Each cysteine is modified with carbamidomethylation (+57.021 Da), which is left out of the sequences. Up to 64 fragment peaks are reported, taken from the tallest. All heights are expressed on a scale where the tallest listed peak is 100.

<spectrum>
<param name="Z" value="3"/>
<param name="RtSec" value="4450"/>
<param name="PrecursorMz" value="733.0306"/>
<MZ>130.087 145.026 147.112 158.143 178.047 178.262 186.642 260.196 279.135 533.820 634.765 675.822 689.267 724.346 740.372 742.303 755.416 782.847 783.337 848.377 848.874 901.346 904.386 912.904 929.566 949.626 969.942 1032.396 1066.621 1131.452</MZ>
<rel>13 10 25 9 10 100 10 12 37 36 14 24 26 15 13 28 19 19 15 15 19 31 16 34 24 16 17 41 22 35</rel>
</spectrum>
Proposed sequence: [+43.0058]-CDVRDPDMVHNTVLELIK - 75%
Fragment annotation:
147.112 → y1 +K
260.196 → y2 +I
929.566 → y8
1066.621 → y9 +H
533.820 → y9^2+
689.267 → b5
901.346 → b7 +PD
1032.396 → b8 +M
1131.452 → b9 +V
634.765 → b10^2+ +H
742.303 → b12^2+ +NT
848.377 → b14^2+ +VL
912.904 → b15^2+ +E
130.087 → y1-NH3
782.847 → b13-H2O^2+
783.337 → b13-NH3^2+
904.386 → b15-NH3^2+
848.874 → b14^2+ 13C

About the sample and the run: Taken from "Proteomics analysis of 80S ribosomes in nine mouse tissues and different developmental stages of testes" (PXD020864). organism=Mus musculus. Sample details: material: liver; time: adult; extract: 80S ribosome (monosome) proteins. The digestion used trypsin. Instrument used: Orbitrap Fusion Lumos. Fragmentation used: HCD.